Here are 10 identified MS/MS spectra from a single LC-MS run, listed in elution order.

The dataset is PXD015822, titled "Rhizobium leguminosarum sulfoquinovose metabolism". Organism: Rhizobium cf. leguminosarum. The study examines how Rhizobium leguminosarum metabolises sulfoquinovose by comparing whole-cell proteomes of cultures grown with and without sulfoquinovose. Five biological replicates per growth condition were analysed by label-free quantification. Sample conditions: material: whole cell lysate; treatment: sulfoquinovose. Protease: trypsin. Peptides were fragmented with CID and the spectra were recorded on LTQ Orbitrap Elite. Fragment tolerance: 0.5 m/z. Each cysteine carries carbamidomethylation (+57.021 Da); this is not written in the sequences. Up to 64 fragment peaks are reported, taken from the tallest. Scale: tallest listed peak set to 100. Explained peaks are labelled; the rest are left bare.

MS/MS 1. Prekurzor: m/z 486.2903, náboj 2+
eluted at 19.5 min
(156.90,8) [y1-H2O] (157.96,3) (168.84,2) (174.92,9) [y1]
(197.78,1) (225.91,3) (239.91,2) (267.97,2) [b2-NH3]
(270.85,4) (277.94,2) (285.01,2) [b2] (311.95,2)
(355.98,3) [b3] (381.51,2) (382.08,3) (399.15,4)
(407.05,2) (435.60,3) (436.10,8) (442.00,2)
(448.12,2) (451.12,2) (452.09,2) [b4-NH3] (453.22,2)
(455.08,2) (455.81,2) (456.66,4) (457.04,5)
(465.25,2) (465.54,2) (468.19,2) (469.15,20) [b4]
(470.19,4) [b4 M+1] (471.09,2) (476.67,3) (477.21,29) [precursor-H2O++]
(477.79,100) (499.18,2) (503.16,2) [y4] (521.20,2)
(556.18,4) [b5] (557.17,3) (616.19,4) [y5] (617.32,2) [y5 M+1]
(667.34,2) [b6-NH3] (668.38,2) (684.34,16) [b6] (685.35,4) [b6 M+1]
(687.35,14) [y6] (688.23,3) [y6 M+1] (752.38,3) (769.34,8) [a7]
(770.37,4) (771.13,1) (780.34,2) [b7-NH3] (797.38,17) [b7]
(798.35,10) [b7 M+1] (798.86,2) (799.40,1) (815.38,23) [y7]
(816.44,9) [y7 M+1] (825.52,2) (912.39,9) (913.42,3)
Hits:
1. RQAISQIR: 99%
Modifications: none

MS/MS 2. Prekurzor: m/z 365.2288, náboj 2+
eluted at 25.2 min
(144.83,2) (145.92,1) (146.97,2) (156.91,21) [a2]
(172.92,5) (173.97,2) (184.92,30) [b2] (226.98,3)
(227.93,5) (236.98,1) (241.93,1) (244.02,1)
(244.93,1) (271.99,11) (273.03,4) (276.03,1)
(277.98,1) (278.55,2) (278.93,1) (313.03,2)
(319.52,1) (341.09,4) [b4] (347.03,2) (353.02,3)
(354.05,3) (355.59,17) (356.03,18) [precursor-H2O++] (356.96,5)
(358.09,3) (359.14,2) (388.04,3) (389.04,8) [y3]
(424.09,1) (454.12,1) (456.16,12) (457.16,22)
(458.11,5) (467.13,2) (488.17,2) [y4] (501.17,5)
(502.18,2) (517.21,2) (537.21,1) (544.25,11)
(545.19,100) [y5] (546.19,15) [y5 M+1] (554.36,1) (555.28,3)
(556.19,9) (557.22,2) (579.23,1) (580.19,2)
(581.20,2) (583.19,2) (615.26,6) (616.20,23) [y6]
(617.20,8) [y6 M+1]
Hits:
1. LAGVIEK: 98%
Modifications: none

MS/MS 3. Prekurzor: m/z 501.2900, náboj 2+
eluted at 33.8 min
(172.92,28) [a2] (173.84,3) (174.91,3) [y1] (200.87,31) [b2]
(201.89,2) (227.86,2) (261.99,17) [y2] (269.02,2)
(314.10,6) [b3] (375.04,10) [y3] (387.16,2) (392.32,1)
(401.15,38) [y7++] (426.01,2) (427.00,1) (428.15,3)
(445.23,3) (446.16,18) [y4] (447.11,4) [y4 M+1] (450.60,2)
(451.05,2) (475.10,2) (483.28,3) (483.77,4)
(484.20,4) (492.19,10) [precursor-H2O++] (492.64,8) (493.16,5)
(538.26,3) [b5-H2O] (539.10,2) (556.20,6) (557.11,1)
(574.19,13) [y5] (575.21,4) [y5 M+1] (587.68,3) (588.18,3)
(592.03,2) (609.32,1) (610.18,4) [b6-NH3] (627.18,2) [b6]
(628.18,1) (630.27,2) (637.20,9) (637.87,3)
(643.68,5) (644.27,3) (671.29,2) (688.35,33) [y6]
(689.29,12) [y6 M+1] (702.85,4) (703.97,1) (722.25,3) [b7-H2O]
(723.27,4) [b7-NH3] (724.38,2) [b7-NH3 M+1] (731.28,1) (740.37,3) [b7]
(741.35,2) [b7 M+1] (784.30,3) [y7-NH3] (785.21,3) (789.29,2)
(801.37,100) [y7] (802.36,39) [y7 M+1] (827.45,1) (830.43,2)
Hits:
1. TVLNQALSR: 99%
Modifications: none

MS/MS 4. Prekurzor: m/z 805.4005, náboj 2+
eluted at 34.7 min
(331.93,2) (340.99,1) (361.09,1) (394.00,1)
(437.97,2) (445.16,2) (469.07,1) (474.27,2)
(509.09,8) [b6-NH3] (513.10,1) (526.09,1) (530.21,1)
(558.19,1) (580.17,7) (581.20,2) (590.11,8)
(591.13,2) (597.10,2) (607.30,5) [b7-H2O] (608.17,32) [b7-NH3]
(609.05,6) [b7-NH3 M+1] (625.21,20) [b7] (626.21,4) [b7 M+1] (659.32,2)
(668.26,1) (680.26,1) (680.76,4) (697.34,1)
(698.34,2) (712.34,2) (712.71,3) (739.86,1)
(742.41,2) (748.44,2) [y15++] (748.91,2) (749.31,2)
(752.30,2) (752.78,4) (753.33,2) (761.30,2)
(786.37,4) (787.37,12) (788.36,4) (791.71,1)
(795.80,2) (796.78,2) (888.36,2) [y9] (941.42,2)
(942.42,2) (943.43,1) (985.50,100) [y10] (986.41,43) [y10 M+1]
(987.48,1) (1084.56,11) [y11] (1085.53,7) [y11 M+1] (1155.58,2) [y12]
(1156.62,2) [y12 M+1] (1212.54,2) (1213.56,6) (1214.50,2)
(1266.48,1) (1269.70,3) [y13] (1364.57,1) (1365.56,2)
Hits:
1. GGPENAVPSGQADAIAR: 90%
Modifications: none

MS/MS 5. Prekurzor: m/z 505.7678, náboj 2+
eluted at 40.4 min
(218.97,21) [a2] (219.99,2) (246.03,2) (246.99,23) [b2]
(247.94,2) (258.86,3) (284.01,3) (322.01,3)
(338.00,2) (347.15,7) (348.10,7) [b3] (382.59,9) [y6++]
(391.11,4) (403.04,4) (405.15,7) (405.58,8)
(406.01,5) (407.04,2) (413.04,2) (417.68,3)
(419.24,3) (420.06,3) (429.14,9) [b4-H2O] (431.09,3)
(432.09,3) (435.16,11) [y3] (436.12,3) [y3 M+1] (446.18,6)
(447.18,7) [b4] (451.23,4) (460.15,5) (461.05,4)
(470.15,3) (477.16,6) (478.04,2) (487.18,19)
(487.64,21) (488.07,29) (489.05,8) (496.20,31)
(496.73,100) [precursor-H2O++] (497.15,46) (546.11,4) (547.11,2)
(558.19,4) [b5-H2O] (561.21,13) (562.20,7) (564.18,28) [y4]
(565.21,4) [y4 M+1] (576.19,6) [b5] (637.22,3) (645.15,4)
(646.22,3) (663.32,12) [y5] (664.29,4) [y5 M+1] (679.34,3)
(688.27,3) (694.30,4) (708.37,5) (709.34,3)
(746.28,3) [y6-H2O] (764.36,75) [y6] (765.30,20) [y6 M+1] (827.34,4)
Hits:
1. FVTVEPYR: 99%
Modifications: none

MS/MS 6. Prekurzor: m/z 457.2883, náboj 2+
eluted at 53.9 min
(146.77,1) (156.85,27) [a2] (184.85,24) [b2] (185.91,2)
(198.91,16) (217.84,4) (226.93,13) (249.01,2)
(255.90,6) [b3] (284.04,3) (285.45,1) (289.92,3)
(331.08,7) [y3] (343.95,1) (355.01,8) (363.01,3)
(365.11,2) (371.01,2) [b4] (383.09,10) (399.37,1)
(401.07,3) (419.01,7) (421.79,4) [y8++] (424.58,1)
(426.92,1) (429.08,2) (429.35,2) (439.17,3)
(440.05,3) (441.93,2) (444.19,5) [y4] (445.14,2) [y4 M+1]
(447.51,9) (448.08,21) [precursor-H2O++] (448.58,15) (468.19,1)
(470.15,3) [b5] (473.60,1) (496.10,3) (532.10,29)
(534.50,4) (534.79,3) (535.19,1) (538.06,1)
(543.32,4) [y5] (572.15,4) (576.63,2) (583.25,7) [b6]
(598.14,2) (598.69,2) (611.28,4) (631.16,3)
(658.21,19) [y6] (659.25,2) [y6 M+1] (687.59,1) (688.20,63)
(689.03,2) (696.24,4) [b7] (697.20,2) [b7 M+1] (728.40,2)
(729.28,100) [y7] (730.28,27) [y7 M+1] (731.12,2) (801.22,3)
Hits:
1. ALADVIIAK: 99%
Modifications: none

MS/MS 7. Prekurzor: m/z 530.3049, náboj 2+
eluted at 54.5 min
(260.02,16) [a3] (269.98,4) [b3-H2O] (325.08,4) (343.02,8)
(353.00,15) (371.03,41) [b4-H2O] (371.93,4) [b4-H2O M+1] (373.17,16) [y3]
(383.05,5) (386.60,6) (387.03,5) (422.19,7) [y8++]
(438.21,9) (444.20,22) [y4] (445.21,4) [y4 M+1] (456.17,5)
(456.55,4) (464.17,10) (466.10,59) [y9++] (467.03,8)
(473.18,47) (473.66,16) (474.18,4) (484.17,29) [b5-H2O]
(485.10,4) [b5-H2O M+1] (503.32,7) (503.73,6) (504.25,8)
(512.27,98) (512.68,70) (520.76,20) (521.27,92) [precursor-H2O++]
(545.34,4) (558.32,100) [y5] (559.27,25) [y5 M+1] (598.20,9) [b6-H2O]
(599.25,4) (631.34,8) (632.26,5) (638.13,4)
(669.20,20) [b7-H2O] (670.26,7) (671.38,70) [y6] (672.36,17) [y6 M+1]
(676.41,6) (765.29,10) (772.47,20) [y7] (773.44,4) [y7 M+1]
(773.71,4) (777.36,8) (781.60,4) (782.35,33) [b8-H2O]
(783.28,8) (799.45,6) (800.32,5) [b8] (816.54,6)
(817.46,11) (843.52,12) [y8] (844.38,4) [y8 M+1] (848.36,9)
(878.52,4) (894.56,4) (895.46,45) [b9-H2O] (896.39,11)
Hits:
1. ESATLNALLK: 99%
Modifications: none

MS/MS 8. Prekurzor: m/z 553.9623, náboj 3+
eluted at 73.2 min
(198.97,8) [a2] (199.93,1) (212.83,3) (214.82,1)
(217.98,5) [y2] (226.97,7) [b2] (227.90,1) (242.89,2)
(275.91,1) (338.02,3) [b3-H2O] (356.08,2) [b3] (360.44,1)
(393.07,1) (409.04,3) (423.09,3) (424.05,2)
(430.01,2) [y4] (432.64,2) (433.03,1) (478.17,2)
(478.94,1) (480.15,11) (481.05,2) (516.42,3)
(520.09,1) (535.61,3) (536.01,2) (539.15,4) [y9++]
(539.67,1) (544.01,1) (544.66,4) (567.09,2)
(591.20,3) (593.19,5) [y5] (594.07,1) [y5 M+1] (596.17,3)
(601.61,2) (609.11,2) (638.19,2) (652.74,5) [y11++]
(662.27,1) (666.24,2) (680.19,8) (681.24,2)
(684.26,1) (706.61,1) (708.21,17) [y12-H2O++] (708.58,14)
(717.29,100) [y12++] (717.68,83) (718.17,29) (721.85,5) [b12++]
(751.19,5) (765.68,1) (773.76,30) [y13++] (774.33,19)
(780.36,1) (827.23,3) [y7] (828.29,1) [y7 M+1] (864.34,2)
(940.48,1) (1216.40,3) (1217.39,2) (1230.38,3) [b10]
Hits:
1. ILENIHLSFYPDAK: 98%
Modifications: none

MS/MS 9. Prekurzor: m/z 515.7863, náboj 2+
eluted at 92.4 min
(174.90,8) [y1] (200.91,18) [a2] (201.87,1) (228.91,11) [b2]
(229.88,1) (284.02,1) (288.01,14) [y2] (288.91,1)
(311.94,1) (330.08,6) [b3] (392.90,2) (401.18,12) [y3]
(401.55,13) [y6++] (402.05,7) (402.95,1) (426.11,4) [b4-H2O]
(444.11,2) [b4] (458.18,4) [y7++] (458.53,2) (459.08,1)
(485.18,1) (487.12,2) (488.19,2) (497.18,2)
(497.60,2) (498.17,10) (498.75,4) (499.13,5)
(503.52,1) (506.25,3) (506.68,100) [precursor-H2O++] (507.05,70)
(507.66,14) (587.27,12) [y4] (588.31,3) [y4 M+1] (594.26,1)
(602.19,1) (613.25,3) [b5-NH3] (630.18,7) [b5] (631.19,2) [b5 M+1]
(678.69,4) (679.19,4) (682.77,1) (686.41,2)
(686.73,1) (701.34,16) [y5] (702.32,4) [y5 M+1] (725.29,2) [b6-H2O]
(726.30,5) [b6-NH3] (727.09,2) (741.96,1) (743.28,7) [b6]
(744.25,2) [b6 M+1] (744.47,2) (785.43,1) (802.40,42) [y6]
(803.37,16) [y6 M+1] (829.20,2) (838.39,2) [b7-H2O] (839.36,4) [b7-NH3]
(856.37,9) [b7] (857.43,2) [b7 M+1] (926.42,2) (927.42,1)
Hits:
1. DLTNWLLR: 99%
Modifications: none

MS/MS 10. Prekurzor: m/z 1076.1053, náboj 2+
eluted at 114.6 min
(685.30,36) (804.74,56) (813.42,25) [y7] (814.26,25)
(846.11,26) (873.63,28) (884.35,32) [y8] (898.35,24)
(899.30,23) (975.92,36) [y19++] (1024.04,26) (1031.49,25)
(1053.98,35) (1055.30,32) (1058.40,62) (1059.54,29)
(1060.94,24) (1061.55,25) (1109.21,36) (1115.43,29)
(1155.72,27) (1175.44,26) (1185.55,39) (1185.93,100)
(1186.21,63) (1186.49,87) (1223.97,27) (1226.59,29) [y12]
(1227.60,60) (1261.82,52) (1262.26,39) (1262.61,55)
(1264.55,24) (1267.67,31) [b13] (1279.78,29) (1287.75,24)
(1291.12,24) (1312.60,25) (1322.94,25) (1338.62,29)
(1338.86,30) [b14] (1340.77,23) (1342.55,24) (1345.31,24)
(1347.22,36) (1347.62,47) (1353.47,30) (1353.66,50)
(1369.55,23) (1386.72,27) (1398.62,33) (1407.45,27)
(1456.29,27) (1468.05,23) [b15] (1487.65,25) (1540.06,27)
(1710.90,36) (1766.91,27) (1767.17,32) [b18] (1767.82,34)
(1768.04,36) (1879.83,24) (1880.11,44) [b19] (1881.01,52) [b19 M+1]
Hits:
1. EAIVQSALLSAALAEEIGLPR: 90%
Modifications: none